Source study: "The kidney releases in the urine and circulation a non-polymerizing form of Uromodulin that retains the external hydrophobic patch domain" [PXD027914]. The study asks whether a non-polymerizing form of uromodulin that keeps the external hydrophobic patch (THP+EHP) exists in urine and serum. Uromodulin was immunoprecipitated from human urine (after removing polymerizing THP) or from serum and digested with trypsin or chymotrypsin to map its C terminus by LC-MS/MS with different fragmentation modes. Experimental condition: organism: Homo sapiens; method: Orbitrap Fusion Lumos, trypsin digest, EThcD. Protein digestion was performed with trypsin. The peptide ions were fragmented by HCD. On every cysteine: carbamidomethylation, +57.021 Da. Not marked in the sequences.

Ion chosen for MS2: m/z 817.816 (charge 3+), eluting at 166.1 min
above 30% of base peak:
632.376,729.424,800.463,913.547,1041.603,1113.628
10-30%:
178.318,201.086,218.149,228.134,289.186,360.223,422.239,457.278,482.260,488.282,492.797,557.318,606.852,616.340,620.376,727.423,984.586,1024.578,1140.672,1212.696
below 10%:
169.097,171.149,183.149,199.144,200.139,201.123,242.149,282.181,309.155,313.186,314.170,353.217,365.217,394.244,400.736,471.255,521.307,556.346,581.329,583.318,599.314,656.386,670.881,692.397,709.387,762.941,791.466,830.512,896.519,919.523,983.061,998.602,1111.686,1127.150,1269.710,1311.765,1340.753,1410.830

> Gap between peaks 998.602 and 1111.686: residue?
They sit 113.084 apart, and that matches leucine or isoleucine (L/I) (residue mass 113.084).

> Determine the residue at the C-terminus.
Lysine (K).

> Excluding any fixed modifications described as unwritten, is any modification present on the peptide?
None to report.

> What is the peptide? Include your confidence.
VVPPNIPIPALAEVQLALQQAAAK, probability 99%

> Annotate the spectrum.
y8 at 800.463, y9 at 913.547, y7 at 729.424, y10 at 1041.603, int. PPNIPI at 632.376, y6 at 616.340, y9^2+ at 457.278, b6 at 620.376, int. PPNI at 422.239, y10-NH3 at 1024.578, y5 at 488.282, y2 at 218.149, int. AE at 201.086, y14^2+ at 727.423, y11 at 1140.672, int. NI at 228.134, y3 at 289.186, int. PALAE at 482.260, y4 at 360.223, b8 at 830.512, y13 at 1340.753, b13 at 1311.765, b10 at 998.602, a2 at 171.149, y12 at 1269.710, y6-NH3 at 599.314, b2 at 199.144, y22^2+ at 1127.150, y8^2+ at 400.736, int. QLA at 313.186, b11 at 1111.686, y7^2+ at 365.217, y5-NH3 at 471.255, int. LAE at 314.170, y10^2+ at 521.307, int. QL at 242.149, int. IPA at 282.181, int. PALA at 353.217, y2-NH3 at 201.123, y13^2+ at 670.881, int. PPN at 309.155, int. PA at 169.097, b14 at 1410.830, y9-NH3 at 896.519, y2-H2O at 200.139, int. PALAEV at 581.329, y15^2+ at 762.941

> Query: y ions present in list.
y2, y3, y4, y5, y6, y7, y8, y9, y10, y11, y12, y13, y14, y15 and y22.

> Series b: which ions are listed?
b2, b6, b8, b10, b11, b13 and b14.